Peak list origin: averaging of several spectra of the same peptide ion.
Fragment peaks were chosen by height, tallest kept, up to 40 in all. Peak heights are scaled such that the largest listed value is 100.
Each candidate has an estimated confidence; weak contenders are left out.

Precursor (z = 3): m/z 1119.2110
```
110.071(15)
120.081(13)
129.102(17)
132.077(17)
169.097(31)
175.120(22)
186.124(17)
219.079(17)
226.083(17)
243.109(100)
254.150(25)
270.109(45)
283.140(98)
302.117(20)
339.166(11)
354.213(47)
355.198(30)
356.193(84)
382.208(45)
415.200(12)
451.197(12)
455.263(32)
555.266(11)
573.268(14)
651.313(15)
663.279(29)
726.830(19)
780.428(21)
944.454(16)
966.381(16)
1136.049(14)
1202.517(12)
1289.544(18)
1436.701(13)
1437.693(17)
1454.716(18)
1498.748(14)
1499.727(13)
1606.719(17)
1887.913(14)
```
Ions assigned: 451.20 is y4, 663.28 is y6 +PD, 966.38 is y9 +DTS, 1202.52 is y11 +HV, 1289.54 is y12 +S, 1606.72 is y15 +GFI, 1887.91 is y18 +PAI, 944.45 is y18^2+, 129.10 is y1-H2O, 186.12 is y2-H2O, 254.15 is b3-H2O, 355.20 is b4-CH4SO, 573.27 is b6-H2O, 110.07 is imm H, 120.08 is imm F
Proposed peptide: GTLM(+15.99)ATLPAN(+0.98)VPGDIPAIGFISHVDTSPDC(+57.02)SGK [low]

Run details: The sample originates from Escherichia coli. Peptide fragmentation: HCD.